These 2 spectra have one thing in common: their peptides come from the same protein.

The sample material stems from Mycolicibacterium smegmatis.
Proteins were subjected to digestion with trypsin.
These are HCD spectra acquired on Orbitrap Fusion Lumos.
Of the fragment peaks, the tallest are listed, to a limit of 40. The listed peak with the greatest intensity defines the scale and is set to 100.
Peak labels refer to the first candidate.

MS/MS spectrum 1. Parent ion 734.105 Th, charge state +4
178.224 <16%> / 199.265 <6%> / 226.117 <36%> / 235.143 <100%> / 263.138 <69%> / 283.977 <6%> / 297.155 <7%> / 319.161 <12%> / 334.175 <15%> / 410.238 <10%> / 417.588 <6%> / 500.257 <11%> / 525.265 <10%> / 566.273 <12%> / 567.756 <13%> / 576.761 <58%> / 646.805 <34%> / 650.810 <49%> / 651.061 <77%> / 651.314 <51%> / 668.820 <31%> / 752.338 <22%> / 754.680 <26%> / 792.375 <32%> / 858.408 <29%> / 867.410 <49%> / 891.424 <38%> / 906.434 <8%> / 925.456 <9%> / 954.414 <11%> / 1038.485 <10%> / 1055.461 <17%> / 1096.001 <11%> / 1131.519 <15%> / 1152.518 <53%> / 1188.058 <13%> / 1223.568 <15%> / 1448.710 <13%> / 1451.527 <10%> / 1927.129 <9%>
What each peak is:
m/z 500.257: y5
m/z 319.161: y6^2
m/z 752.338: y7
m/z 954.414: y9
m/z 1055.461: y10
m/z 1152.518: y11
m/z 576.761: y11^2
m/z 1038.485: y19^2
m/z 1096.001: y20^2
m/z 1131.519: y21^2
m/z 754.680: y21^3
m/z 1188.058: y22^2
m/z 792.375: y22^3
m/z 867.410: y24^3
m/z 650.810: y24^4
m/z 263.138: b2
m/z 334.175: b3
m/z 567.756: y11-18^2
m/z 235.143: a2
m/z 226.117: PQ internal
m/z 297.155: APQ internal
m/z 410.238: APQL internal
m/z 525.265: PQLAD internal
m/z 651.061: y24^4 iso1
m/z 651.314: y24^4 iso2
Sequences that fit:
- YVAPQLADTGRYEVFAPTMADHNGGPR | secure, 99%

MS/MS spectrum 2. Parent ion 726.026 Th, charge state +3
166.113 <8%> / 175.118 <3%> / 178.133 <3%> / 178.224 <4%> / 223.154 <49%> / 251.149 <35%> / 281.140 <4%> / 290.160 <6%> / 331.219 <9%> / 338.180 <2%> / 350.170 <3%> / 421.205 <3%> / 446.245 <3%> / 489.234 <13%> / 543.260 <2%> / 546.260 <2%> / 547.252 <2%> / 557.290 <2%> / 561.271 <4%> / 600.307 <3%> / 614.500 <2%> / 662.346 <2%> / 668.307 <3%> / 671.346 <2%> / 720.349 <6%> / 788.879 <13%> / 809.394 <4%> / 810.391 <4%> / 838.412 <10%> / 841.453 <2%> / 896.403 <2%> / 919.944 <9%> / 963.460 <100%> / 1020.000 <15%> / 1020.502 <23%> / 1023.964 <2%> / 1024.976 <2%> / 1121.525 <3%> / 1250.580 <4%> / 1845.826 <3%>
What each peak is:
m/z 175.118: y1
m/z 331.219: y2
m/z 166.113: y2^2
m/z 446.245: y3
m/z 561.271: y4
m/z 281.140: y4^2
m/z 489.234: y8^2
m/z 668.307: y12^2
m/z 788.879: y15^2
m/z 838.412: y16^2
m/z 919.944: y17^2
m/z 963.460: y18^2
m/z 1020.000: y19^2
m/z 251.149: b2
m/z 338.180: b3
m/z 600.307: b5
m/z 671.346: b6
m/z 841.453: b8
m/z 1845.826: b18
m/z 543.260: y4-18
m/z 223.154: a2
m/z 720.349: precursor-17^3
m/z 350.170: SYV internal
m/z 421.205: SYVA internal
m/z 1020.502: y19^2 iso1
Sequences that fit:
- HISYVAVAATADSLTDDDRR | secure, 99%

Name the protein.
Hydrolase, alpha/beta fold family protein, putative (MSMEG_1655, A0QSZ4).

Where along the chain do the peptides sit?
YVAPQLADTGRYEVFAPTMADHNGGPR (34-60), HISYVAVAATADSLTDDDRR (158-177).

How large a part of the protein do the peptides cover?
Coverage: 47 of 279 residues, 17%.